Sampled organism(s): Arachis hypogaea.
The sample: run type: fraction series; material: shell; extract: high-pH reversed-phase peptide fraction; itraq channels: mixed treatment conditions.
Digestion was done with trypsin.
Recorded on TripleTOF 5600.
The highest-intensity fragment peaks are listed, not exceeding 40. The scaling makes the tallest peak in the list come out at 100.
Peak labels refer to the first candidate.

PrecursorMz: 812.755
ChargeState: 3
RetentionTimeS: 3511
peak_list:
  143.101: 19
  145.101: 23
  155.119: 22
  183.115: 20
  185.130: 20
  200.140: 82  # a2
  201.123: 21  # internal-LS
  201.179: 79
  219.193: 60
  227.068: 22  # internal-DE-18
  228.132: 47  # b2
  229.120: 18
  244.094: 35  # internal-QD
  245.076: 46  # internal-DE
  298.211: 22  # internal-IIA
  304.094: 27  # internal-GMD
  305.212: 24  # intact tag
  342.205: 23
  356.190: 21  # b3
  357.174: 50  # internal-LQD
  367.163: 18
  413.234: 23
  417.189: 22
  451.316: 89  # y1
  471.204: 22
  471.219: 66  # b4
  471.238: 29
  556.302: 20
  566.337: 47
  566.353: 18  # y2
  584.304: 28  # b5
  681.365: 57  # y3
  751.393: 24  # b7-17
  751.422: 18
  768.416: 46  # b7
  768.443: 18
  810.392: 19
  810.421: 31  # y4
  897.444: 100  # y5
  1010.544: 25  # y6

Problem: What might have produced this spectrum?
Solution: NLQDIIAILGMDELSEDDK(itraq8)
Probability: 0.99
Other candidates: none in contention

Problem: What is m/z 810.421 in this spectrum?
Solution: Ion: y4. m/z: 810.421. Corresponds to the last 4 residues (EDDK), charge 1+.